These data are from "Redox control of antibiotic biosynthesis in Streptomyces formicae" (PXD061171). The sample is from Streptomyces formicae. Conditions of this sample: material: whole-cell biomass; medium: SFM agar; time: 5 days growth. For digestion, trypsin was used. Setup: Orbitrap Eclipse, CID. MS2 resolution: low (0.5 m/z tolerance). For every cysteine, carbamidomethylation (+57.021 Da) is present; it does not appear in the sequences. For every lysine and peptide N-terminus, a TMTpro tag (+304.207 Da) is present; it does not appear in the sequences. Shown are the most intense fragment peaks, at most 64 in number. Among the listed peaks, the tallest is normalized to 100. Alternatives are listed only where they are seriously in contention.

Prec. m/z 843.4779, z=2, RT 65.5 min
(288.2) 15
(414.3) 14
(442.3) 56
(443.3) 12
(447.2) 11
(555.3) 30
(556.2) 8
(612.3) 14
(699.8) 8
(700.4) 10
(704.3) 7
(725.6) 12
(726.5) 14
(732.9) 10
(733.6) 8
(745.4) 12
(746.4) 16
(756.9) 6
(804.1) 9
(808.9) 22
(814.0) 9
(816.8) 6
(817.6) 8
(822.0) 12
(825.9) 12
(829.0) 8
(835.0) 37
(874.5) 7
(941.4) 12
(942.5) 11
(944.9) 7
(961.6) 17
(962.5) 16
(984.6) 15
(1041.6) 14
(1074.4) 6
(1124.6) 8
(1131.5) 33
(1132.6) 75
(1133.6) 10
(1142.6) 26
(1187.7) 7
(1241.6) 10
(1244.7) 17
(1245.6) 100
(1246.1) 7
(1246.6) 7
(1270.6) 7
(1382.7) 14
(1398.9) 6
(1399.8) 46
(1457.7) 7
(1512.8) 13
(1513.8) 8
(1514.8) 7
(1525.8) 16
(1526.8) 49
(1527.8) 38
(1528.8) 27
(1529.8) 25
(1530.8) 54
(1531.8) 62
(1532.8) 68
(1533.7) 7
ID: HLGLSEVTGAELR
ID confidence: very likely, 90%
Close rivals: HIGLSEVAADTIR [long shot, 5%]
Another sequence also explains some of the peaks.
Mods: only the fixed ones
Calculated mass: 1684.9433 Da
Intensity explained: 23%
Cleavages seen: 7 of 12
Order not shown by the fragments: V7-E11, L12-R13
Peak annotations, assuming the first:
- b_1, 442.3
- y_11, 1131.5
- b_2, 555.3
- y_12, 1244.7
- y_9, 961.6
- y_2, 288.2
- a_1, 414.3
- b_3, 612.3
- y_7, 745.4
- b_4, 725.6
- b_6, 941.4
- b_1 M+1, 443.3
- b_2 M+1, 556.2
- b_11++, 699.8
- b_8-NH3, 1124.6
- y_8, 874.5
- y_10, 1074.4
- b_11, 1398.9